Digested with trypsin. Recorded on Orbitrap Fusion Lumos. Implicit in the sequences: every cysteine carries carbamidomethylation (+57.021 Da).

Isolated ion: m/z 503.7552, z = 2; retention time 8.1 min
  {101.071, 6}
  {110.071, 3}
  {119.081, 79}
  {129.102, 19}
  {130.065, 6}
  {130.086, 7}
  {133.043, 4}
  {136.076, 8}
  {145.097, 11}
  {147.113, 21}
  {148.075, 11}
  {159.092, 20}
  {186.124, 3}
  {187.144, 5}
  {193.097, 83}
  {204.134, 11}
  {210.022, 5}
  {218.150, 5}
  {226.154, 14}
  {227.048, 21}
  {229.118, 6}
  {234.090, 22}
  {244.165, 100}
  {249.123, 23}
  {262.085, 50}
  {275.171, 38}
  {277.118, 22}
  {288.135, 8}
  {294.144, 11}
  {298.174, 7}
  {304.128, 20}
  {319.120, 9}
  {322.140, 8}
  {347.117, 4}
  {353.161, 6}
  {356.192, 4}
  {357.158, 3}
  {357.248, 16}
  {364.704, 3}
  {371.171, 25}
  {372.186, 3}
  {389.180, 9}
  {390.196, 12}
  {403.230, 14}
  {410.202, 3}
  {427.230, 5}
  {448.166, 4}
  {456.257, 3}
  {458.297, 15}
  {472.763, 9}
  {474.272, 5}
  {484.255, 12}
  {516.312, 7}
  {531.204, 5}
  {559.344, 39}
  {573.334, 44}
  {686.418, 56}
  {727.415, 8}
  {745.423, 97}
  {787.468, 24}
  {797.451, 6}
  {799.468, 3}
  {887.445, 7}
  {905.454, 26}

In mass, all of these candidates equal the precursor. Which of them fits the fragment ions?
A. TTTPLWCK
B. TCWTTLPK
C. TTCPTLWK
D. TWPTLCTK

B fits best.

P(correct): 99%
Identified fragments: 147.113 = y1, 244.165 = y2, 357.248 = y3, 458.297 = y4, 559.344 = y5, 745.423 = y6, 905.454 = y7, 262.085 = b2, 448.166 = b3, 129.102 = y1-H2O, 130.086 = y1-NH3, 226.154 = y2-H2O, 727.415 = y6-H2O, 364.704 = y6-NH3 2+, 887.445 = y7-H2O, 531.204 = b4-H2O, 234.090 = a2, 371.171 = internal-WTT-H2O, 389.180 = internal-WTT, 133.043 = immonium C(cam), 159.092 = immonium W